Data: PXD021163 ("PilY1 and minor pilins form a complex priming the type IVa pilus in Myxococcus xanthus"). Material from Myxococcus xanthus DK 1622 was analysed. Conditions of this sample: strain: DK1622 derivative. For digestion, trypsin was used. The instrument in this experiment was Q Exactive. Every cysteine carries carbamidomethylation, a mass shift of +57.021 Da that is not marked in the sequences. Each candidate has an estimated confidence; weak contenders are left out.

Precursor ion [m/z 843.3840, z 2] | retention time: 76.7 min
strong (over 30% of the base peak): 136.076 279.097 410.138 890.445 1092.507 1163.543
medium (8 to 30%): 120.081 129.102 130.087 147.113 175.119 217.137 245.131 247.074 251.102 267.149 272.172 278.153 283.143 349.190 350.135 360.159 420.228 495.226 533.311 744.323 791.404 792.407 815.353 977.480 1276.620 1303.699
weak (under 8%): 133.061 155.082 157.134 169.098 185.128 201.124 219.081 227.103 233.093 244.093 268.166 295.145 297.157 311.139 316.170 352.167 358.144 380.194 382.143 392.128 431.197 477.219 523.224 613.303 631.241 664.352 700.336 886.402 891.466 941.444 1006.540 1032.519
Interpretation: YDMIADSPEMIAAMK
Certainty: 0.99
Error: +1.4 ppm
Matched intensity: 71%
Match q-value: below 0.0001
Precursor neutral mass: 1684.753 Da
Peaks accounted for: 129.102 = y1-H2O | 130.087 = y1-NH3 | 136.076 = immonium Y | 147.113 = y1 | 157.134 = IA-CO internal | 185.128 = IA internal | 217.137 = MI-CO internal | 219.081 = DM-CO internal | 227.103 = PE internal | 245.131 = MI internal | 247.074 = DM internal | 251.102 = a2 | 278.153 = y2 | 279.097 = b2 | 316.170 = MIA internal | 349.190 = y3 | 358.144 = PEM internal | 360.159 = DMI internal | 382.143 = a3 | 392.128 = b3-H2O | 410.138 = b3 | 420.228 = y4 | 431.197 = DMIA internal | 495.226 = a4 | 523.224 = b4 | 533.311 = y5 | 613.303 = PEMIAA internal | 664.352 = y6 | 890.445 = y8 | 977.480 = y9 | 1092.507 = y10 | 1163.543 = y11 | 1276.620 = y12